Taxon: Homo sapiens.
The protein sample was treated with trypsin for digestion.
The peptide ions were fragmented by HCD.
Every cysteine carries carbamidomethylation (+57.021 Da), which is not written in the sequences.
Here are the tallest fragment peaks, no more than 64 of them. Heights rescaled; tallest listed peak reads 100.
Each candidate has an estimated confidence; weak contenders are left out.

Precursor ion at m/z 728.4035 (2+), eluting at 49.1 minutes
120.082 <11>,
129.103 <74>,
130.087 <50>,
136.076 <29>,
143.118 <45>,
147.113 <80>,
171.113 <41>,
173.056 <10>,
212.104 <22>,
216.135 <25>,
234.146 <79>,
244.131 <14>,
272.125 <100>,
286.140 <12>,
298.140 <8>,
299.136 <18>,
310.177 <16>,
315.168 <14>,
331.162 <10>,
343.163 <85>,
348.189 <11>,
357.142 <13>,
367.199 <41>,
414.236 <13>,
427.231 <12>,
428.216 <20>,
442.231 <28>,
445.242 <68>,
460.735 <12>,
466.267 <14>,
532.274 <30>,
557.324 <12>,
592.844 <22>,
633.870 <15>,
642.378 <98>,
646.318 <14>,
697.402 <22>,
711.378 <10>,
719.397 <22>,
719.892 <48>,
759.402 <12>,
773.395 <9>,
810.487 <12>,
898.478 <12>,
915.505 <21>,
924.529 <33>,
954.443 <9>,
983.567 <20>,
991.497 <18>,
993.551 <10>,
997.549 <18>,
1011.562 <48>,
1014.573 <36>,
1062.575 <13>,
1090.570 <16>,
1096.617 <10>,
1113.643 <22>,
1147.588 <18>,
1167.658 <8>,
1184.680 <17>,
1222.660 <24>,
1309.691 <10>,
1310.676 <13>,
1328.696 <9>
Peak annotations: 272.125 = b3; 642.378 = y12^2; 343.163 = b4; 147.113 = y1; 234.146 = y2; 129.103 = y1-H2O; 445.242 = y4; 130.087 = y1-NH3; 1011.562 = b10; 719.892 = prec-NH3^2; 143.118 = int VA-CO; 171.113 = int VA; 1014.573 = y9; 924.529 = b9; 532.274 = y5; 442.231 = b5; 216.135 = y2-H2O; 1222.660 = b12; 592.844 = y11^2; 697.402 = b7; 212.104 = int PN; 1113.643 = y10; 719.397 = prec-H2O^2; 915.505 = y8; 428.216 = y4-NH3; 983.567 = a10; 299.136 = int NSP; 997.549 = y9-NH3; 1184.680 = y11; 633.870 = y12-NH3^2; 315.168 = a4; 244.131 = a3; 646.318 = y6; 414.236 = a5; 286.140 = int DVA; 557.324 = y10^2; 810.487 = b8; 759.402 = y7; 427.231 = y4-H2O; 898.478 = y8-NH3; 348.189 = y3; 1309.691 = b13; 1096.617 = y10-NH3; 993.551 = b10-H2O; 331.162 = y3-NH3; 173.056 = b2; 1167.658 = y11-NH3
Sequences that fit:
#1 GDVAVVRINSPNSK (very high, 99%)
PTMs: none; Theoretical neutral mass: 1454.7841 Da; Mass error: +5.7 ppm; Matched intensity: 85%; Protein's organism: Homo sapiens; Observed mass: 1454.792 Da; Order taken from the database: G1-D2